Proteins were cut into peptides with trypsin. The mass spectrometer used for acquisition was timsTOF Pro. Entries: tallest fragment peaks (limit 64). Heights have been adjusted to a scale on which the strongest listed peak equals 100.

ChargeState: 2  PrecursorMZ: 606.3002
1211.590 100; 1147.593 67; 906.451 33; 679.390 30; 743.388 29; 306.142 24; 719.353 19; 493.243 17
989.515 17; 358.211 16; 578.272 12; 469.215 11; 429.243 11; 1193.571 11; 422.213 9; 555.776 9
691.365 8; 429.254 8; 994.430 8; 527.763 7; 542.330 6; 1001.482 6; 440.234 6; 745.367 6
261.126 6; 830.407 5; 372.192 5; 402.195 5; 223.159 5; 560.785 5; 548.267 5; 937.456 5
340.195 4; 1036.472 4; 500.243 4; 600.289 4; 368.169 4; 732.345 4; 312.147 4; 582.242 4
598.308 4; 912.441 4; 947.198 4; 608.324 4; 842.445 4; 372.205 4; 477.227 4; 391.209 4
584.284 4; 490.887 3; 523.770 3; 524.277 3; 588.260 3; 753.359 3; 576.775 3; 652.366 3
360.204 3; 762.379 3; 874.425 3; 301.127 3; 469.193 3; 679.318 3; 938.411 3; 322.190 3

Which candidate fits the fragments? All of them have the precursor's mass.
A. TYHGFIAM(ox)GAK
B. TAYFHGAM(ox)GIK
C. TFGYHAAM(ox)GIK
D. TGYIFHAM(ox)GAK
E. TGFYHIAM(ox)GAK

Which one? E, TGFYHIAM(ox)GAK.

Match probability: 0.99
Peak labels:
306.142	b3+
322.190	internal HIA
340.195	y7-CH4SO++
358.211	y4-CH4SO+
372.192	y7++
422.213	y4+
429.243	y5-CH4SO+
469.215	b4+
493.243	y5+
542.330	y6-CH4SO+
555.776	y10++
588.260	b5-H2O+
679.390	y7-CH4SO+
719.353	b6+
743.388	y7+
906.451	y8+
989.515	y9-CH4SO+
994.430	b9+
1001.482	b10-CH4SO+
1036.472	y9-NH3+
1211.590	precursor+